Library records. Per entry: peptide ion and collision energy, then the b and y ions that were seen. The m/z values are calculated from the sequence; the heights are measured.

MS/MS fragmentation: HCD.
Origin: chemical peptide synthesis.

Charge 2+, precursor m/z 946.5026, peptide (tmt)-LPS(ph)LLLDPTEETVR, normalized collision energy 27
* 1549.751 = 7% = y13
* 1285.700 = 7% = y11
* 1172.616 = 4% = y10
* 1061.584 = 39% = b7
* 1059.532 = 8% = y9
* 833.474 = 9% = b5
* 831.421 = 100% = y7
* 775.379 = 5% = y13^2
* 607.305 = 3% = b3
* 504.278 = 4% = y4
* 375.235 = 5% = y3
* 343.254 = 93% = b1
* 175.119 = 9% = y1

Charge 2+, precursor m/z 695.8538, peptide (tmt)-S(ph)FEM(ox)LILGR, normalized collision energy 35
* 1046.483 = 18% = b6
* 994.539 = 16% = y8
* 933.399 = 27% = b5
* 820.315 = 22% = b4
* 718.428 = 18% = y6
* 673.280 = 37% = b3
* 571.393 = 33% = y5
* 458.309 = 44% = y4
* 397.169 = 84% = b1
* 345.224 = 52% = y3
* 232.140 = 67% = y2
* 175.119 = 100% = y1

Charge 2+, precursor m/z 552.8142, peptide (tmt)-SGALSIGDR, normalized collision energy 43
* 930.509 = 10% = b8
* 815.482 = 3% = b7
* 788.426 = 7% = y8
* 758.461 = 3% = b6
* 731.405 = 2% = y7
* 660.367 = 3% = y6
* 645.377 = 37% = b5
* 558.345 = 32% = b4
* 547.283 = 6% = y5
* 460.251 = 7% = y4
* 445.261 = 43% = b3
* 374.224 = 13% = b2
* 347.167 = 7% = y3
* 317.202 = 12% = b1
* 290.146 = 4% = y2
* 175.119 = 100% = y1

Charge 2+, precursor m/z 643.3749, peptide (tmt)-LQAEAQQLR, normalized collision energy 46
* 998.547 = 2% = b7
* 943.496 = 10% = y8
* 870.488 = 16% = b6
* 815.437 = 9% = y7
* 744.400 = 5% = y6
* 742.430 = 34% = b5
* 671.393 = 80% = b4
* 615.357 = 27% = y5
* 544.320 = 4% = y4
* 542.350 = 43% = b3
* 471.313 = 68% = b2
* 416.262 = 8% = y3
* 343.254 = 54% = b1
* 288.203 = 15% = y2
* 175.119 = 100% = y1